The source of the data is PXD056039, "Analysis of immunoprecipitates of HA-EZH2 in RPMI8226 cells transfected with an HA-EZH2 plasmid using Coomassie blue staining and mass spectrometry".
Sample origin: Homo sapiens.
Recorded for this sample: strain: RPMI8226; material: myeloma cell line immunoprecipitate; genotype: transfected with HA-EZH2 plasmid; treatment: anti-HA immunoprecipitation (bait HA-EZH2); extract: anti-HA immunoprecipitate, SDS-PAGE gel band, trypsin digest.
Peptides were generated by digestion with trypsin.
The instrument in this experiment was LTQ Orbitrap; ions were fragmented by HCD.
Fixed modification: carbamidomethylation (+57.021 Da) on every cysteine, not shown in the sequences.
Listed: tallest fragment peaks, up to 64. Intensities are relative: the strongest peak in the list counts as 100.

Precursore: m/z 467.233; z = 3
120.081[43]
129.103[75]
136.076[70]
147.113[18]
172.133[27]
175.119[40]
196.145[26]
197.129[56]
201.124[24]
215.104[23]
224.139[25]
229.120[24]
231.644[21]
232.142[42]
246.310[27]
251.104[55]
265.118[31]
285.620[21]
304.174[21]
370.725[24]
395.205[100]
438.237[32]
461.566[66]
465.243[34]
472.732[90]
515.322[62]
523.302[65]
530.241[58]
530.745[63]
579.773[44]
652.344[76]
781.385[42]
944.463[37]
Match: QLVDYEEKYGR
Confidence: high
Modified residues: none | Theoretical neutral mass: 1398.6779 Da | Share of listed intensity explained: 55% | Observed mass: 1398.677 Da
Assigned peaks:
120.081[43] = unknown
129.103[75] = unknown
136.076[70] = immonium Y
147.113[18] = unknown
172.133[27] = unknown
175.119[40] = y1
196.145[26] = unknown
197.129[56] = unknown
201.124[24] = unknown
215.104[23] = VD internal
224.139[25] = b2-H2O
229.120[24] = unknown
231.644[21] = unknown
232.142[42] = y2
246.310[27] = unknown
251.104[55] = unknown
265.118[31] = unknown
285.620[21] = unknown
304.174[21] = unknown
370.725[24] = unknown
395.205[100] = y3
438.237[32] = b4-H2O
461.566[66] = unknown
465.243[34] = unknown
472.732[90] = y7²⁺
515.322[62] = unknown
523.302[65] = y4
530.241[58] = y8²⁺
530.745[63] = y8²⁺ 13C
579.773[44] = y9²⁺
652.344[76] = y5
781.385[42] = y6
944.463[37] = y7